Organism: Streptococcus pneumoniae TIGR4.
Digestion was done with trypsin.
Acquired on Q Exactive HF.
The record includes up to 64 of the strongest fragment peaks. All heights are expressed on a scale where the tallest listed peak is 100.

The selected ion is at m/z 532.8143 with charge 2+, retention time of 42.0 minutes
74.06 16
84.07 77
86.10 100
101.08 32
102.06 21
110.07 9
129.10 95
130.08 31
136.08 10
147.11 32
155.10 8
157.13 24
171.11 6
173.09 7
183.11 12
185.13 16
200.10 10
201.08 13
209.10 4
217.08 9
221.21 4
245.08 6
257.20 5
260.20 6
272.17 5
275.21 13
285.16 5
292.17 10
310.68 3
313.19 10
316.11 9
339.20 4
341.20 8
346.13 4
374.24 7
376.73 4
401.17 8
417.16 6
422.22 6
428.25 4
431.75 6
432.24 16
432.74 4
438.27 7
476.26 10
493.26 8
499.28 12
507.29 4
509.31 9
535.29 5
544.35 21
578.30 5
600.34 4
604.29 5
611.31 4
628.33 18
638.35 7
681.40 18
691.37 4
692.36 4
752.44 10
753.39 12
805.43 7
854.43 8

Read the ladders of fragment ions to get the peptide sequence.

The precursor appears at m/z 532.8143 with charge 2+; its neutral mass is 1063.614 Da.

y ladder, starting at 19.018 for water plus a proton, read from the C-terminus:
y1 147.11: +128.09 = K
y2 260.20: +113.09 = L/I
y3 374.24: +114.04 = N
y5 544.35: +170.11 = a mass that would fit A + V, or G + L/I
y6 681.40: +137.05 = H
y7 752.44: +71.04 = A
Mass difference, last y ion to MH+: 312.18 = an unread stretch

With a proton (1.007) as the starting point, the b ladder from the N-terminus reads:
b2 185.13: +184.12 = a mass that would fit A + L/I
b3 313.19: +128.06 = Q
b ion 578.30: +265.11 = a mass that would fit H + Q
b ion 805.43: +227.13 = a mass that would fit A + R, or L/I + N, or Q + V
How far from the last b ion to MH+ minus water? 241.18 = a mass that would fit K + L/I

Across the two ladders, b 578.30 to the complement of y 544.35: 57.02 = G
Across the two ladders, b 578.30 to the complement of y 374.24: 113.09 = L/I

Together the steps give <gap 184.12>QAHGLNLK, with each open stretch written as its mass. Leu and Ile weigh the same, so both are written L.

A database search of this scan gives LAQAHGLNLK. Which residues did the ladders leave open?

The gap of 184.12 is LA, calculated 184.121.
Its calculated mass is 1063.614 Da, and the precursor gives 1063.614.

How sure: near certain, 99%
Explained peaks: Imm-L/I (86.10), y1-H2O (129.10), y1 (147.11), y1-NH3 (130.08), a2 (157.13), y5 (544.35), y6 (681.40), b2 (185.13), y8-NH3²⁺ (432.24), b3 (313.19), y9²⁺ (476.26), y7 (752.44), Imm-H (110.07), y6²⁺ (341.20), b8 (805.43), y3 (374.24), y2 (260.20), b6 (578.30), internal-GLN (285.16), y7²⁺ (376.73)
Another precursor seems to contribute: KVAEAELTDEAYKK/3 at m/z 532.28, with y2 (275.21), b4 (428.25), y3 (438.27), b5 (499.28), y4 (509.31), y5 (638.35), y7 (854.43)